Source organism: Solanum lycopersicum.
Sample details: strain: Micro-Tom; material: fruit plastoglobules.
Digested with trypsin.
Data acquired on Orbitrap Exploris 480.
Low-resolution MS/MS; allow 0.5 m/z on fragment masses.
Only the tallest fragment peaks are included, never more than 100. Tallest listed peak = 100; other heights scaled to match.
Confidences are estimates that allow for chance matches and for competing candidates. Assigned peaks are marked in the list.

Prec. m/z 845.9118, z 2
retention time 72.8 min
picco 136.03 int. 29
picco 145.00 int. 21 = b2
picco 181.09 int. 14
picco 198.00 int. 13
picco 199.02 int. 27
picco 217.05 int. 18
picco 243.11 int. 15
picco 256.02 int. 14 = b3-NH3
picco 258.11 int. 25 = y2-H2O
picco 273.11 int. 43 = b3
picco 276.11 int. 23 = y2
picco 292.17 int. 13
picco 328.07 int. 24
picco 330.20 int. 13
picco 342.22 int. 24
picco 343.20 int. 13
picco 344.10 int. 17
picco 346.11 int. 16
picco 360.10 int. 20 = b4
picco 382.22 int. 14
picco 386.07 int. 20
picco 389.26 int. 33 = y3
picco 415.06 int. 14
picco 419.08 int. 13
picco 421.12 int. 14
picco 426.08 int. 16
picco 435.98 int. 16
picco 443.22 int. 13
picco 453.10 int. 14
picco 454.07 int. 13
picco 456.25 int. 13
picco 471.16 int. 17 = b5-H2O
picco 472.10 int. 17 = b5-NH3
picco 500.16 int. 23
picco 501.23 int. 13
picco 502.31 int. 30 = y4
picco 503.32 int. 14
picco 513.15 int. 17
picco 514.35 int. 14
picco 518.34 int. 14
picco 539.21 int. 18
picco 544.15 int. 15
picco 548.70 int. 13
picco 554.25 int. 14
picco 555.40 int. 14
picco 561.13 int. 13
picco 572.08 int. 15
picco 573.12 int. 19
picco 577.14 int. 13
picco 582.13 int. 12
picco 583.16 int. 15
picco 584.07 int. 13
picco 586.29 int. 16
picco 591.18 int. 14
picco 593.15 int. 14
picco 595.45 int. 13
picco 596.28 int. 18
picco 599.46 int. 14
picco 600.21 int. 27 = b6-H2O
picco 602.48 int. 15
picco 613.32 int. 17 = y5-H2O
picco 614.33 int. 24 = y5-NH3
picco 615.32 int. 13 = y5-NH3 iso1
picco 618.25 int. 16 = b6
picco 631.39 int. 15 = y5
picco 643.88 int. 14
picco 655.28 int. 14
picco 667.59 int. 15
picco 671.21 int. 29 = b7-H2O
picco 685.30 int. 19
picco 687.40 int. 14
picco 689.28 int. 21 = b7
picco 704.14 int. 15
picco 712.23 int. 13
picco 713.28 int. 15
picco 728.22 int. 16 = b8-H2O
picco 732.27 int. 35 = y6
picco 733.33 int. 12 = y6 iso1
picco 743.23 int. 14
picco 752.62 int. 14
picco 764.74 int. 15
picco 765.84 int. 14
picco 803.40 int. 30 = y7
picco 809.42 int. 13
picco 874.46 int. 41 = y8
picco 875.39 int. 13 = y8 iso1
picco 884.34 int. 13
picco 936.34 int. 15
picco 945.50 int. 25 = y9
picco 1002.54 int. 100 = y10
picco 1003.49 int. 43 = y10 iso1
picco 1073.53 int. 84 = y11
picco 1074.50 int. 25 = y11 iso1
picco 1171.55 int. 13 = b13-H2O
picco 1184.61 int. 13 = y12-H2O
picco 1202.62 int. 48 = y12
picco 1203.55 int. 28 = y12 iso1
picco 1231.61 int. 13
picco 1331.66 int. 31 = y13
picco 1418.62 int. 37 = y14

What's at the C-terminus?
K, lysine.

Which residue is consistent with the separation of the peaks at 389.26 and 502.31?
Difference 113.05, in line with leucine or isoleucine (L/I) (residue mass 113.08).

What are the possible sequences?
- SGQSEEAGAAATELIEK (prob. 0.99)